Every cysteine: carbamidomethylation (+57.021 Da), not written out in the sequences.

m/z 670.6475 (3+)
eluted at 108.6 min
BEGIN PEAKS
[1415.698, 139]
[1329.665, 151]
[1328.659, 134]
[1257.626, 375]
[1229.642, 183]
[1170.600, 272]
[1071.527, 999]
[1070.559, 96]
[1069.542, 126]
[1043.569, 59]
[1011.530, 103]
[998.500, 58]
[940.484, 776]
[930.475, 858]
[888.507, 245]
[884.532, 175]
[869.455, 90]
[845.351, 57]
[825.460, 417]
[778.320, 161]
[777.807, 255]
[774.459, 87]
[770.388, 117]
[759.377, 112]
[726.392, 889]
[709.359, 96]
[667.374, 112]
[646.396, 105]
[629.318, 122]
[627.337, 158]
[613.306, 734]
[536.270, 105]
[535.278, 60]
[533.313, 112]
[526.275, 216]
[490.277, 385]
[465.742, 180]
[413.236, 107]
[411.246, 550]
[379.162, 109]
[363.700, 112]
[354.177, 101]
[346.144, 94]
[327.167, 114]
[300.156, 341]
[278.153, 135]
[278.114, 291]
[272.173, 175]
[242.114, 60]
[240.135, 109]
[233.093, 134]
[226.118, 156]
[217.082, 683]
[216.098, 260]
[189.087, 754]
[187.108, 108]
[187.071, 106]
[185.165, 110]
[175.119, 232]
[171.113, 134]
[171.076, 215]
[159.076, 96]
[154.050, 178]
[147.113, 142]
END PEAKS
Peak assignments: y1 at 175.119, y3 at 411.246, y4 at 526.275, y5 at 613.306, y6 at 726.392, y6²⁺ at 363.700, y7 at 825.460, y7²⁺ at 413.236, y8 at 940.484, y9 at 1071.527, y9²⁺ at 536.270, y10 at 1170.600, y11 at 1257.626, y11²⁺ at 629.318, y12 at 1328.659, y13 at 1415.698, b2 at 217.082, y6-NH3 at 709.359, a2 at 189.087, SA internal at 159.076, SV internal at 187.108, NT internal at 216.098, YN internal at 278.114, VMD internal at 346.144, YNT internal at 379.162, y12+i at 1329.665
Best candidate: SEYNTSASVMDVLSDHVR
Certainty: confident, 99%
Runners-up: none
Molecular formula: C83H132N24O32S
Mass error: +2.3 ppm
Intensity explained: 59%
Backbone bonds with an ion: 13 of 17
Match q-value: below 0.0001
Source protein: Transcription factor CBF/NF-Y/archaeal histone domain-containing protein (B9G79_04140, A0A1Z3N5Q0)
Species: Bdellovibrio bacteriovorus
Observed mass: 2008.921 Da
Order not fixed by the main ion series: S1-E2, Y3-T5, H16-V17

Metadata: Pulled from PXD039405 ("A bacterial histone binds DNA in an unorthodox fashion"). The enzyme used for digestion was trypsin. The experiment used HCD for fragmentation.